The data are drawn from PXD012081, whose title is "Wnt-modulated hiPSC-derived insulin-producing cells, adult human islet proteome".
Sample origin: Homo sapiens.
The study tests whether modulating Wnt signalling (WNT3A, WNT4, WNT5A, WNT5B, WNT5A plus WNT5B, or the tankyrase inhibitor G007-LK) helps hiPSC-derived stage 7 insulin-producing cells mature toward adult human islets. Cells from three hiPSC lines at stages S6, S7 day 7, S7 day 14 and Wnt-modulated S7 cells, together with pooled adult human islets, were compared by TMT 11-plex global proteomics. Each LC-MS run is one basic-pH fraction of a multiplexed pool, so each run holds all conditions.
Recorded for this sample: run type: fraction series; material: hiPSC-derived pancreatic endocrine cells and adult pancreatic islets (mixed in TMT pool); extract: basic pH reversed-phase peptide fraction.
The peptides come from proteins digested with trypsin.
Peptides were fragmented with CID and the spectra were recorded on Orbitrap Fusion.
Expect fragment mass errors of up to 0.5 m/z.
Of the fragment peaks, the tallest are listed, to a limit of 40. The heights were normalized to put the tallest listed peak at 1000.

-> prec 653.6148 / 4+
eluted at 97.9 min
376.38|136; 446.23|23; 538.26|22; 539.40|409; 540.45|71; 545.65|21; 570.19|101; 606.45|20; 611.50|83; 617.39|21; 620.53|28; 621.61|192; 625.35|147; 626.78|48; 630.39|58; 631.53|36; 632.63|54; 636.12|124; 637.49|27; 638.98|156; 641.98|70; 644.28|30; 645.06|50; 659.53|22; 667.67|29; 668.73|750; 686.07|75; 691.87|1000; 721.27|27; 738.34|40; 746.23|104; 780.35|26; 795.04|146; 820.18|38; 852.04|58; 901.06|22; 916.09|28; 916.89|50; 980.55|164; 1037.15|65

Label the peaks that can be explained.
376.38 [y1+]; 539.40 [y2+]; 540.45 [y2+ isotope]; 606.45 [b3+]; 625.35 [y13-H2O+++ or y13-NH3+++]; 638.98 [y9++]; 668.73 [b8++]; 721.27 [b4+]; 780.35 [y4+]; 795.04 [b11++]; 852.04 [b12++]; 980.55 [b14++]; 1037.15 [b15++]

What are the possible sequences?
* (tmt)-NYVDGAEK(tmt)PGVNEQLYK(tmt) 99%